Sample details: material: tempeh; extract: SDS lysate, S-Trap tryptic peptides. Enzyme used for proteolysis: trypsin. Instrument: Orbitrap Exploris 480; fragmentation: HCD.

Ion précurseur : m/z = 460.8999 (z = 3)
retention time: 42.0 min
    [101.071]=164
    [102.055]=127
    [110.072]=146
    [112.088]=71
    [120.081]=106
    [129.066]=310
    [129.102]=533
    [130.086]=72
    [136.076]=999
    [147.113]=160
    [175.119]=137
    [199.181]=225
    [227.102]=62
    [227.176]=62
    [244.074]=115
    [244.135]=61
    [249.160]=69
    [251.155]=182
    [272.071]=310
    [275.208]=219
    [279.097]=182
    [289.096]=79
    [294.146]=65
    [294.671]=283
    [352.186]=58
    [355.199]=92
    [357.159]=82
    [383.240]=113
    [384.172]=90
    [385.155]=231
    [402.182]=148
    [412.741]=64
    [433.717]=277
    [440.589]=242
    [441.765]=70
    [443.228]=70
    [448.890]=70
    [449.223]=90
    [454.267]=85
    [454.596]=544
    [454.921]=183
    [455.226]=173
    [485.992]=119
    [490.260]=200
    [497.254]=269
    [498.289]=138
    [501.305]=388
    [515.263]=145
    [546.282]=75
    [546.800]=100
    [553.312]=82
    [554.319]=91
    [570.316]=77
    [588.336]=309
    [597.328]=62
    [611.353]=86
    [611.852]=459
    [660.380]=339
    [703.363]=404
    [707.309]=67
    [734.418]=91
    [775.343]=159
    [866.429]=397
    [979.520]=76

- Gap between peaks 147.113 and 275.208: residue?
  The gap amounts to 128.095; the matching residue is lysine (K) at residue mass 128.095.

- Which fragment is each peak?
  101.071 → a1
102.055 → immonium E
129.102 → y1-H2O
130.086 → y1-NH3
136.076 → immonium Y
147.113 → y1
199.181 → int(LI-CO)
227.102 → int(PE)
227.176 → int(LI)
251.155 → y4^2
272.071 → b2-NH3
275.208 → y2
279.097 → int(YD)
289.096 → b2
294.671 → y5^2
352.186 → y6^2
355.199 → int(PEK)
384.172 → b3-H2O
385.155 → b3-NH3
402.182 → b3
433.717 → y7^2
455.226 → prec-NH3^3
490.260 → y8^2
497.254 → b4-H2O
501.305 → y4
515.263 → b4
546.800 → y9^2
588.336 → y5
703.363 → y6
775.343 → b6-H2O
866.429 → y7
979.520 → y8

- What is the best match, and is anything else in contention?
  QC(+57.02)LIYDSPEKK (confidence 99%)

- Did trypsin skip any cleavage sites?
  Cleavage did not occur after K10; the total is 1.